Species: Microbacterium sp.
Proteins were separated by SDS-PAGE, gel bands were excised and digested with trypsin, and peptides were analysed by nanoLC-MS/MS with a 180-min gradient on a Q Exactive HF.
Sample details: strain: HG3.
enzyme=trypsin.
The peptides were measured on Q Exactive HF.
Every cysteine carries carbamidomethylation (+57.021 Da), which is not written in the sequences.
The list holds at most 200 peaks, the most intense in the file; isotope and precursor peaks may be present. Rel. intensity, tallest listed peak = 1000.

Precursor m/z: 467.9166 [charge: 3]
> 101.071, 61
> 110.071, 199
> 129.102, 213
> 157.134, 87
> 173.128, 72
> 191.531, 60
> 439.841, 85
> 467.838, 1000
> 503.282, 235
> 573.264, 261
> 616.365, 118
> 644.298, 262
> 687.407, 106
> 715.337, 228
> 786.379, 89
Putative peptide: ERSAEAAAIEQVK - 0.90
Monoisotopic mass: 1400.7260 Da; Precursor mass error: +1.4 ppm; Intensity explained: 51%; Bond coverage: 5 of 12; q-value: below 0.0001; Neutral mass: 1400.728 Da
Peak labels:
503.28,y4
616.37,y5
687.41,y6
573.26,b5
644.30,b6
715.34,b7
786.38,b8
129.10,y1-H2O
101.07,Imm-Q